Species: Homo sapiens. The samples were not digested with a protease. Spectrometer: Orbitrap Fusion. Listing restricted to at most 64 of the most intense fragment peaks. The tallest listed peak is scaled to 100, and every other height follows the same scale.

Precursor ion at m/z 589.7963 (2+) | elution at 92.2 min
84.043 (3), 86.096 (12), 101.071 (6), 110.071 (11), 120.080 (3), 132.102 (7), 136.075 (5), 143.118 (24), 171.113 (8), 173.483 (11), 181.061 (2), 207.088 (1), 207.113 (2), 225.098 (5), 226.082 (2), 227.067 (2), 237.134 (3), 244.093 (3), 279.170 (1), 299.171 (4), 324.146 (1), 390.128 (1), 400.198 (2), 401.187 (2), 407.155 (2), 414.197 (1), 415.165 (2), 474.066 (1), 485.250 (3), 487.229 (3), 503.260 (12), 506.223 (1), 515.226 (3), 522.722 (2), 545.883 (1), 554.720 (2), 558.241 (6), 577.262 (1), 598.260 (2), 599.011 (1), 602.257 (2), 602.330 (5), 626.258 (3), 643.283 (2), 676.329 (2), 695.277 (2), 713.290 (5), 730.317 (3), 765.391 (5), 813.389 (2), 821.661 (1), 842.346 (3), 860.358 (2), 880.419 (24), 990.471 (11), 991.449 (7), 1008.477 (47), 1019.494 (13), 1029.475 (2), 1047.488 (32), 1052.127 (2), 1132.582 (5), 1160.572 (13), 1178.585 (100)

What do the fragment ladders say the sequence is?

Precursor m/z 589.7963, charge 2+, neutral mass 1177.578 Da.

Take water plus a proton (19.018) as the start and read the y series from the C-terminus:
y1 132.102: +113.084 = L/I
y2 279.170: +147.068 = F
y4 503.260: +224.090 = tentatively H + S, order unknown
y5 602.330: +99.070 = V
y6 765.391: +163.061 = Y
y7 880.419: +115.028 = D
y8 1008.477: +128.058 = Q
Whole peptide (MH+) minus the last y ion: 170.11 = tentatively A + V, or G + L/I, order unknown

Start at 1.007 (a proton) and follow the b series from the N-terminus:
b2 171.113: +170.106 = tentatively A + V, or G + L/I, order unknown
b3 299.171: +128.058 = Q
b4 414.197: +115.026 = D
b5 577.262: +163.065 = Y
b6 676.329: +99.067 = V
b7 813.389: +137.060 = H
b9 1047.488: +234.099 = tentatively A + Y, or F + S, or H + P, order unknown
From the final b ion to the full peptide (MH+, water subtracted): 113.09 = L/I

Joining the ladders at b 813.389 and y 279.170: 87.03 = S

Together the steps give [gap 170.106]QDYVHSFL, with each open stretch written as its mass. L = Leu or Ile.

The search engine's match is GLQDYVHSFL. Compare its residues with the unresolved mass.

170.106: GL, 170.106 by calculation
The whole peptide comes to 1177.577 Da, against 1177.578 measured.

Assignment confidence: secure
Peak assignments:
1178.585	precursor
1008.477	y8
1047.488	b9
143.118	a2
880.419	y7
1019.494	a9
86.096	imm. L/I
503.260	y4
990.471	y8-H2O
110.071	imm. H
171.113	b2
991.449	y8-NH3
132.102	y1
101.071	imm. Q
765.391	y6
225.098	int. HS
602.330	y5
136.075	imm. Y
299.171	b3
120.080	imm. F
485.250	y4-H2O
237.134	int. VH
84.043	imm. Q-NH3
515.226	int. DYVH
487.229	int. YVHS
244.093	int. QD
676.329	b6
400.198	int. YVH
813.389	b7
1029.475	b9-H2O
407.155	int. QDY
577.262	b5
279.170	y2
207.088	int. HS-H2O
414.197	b4
506.223	int. QDYV